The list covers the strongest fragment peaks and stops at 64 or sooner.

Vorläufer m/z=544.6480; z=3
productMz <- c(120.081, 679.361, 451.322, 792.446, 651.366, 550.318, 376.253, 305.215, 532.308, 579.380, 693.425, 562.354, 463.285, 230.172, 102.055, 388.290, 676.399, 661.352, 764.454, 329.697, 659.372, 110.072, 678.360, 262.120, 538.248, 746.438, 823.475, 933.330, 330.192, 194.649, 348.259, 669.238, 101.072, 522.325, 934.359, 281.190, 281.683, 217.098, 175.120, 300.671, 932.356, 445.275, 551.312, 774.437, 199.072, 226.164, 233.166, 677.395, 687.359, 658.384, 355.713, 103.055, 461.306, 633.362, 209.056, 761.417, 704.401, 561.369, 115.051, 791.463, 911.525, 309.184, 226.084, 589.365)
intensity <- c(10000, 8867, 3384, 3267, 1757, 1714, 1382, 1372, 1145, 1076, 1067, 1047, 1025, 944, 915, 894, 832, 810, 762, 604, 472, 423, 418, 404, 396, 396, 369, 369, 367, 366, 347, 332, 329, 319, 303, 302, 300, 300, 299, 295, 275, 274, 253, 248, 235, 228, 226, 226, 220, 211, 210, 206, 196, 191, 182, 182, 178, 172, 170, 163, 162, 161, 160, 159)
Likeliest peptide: [+304.2071]-ASSELFNQK[+304.2071]
Estimated confidence: 99%
Next best: none
Monoisotopic mass: 1630.9176 Da
Mass error: +2.8 ppm
Explained intensity: 78%
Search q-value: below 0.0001
Taxon: Mus musculus
Measured neutral mass: 1630.922 Da
Order taken from the database: none
Labelled peaks:
mz,ion
120.08,immonium F
679.36,b4
451.32,y1
792.45,b5
651.37,a4
550.32,b3
376.25,b1
305.22,cleaved tag
532.31,b3-H2O
579.38,y2
693.43,y3
562.35,y2-NH3
463.29,b2
102.06,immonium E
676.40,y3-NH3
661.35,b4-H2O
764.45,a5
262.12,int FN
348.26,a1
101.07,immonium Q
522.33,a3
281.68,y2-NH3^2
445.28,b2-H2O
774.44,b5-H2O
226.16,y1^2
561.37,y2-H2O

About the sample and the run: In terms of species, the sample is from Mus musculus. Sample conditions: material: medial prefrontal cortex. Digestion: trypsin. What were the spectra measured on? Orbitrap Fusion Lumos.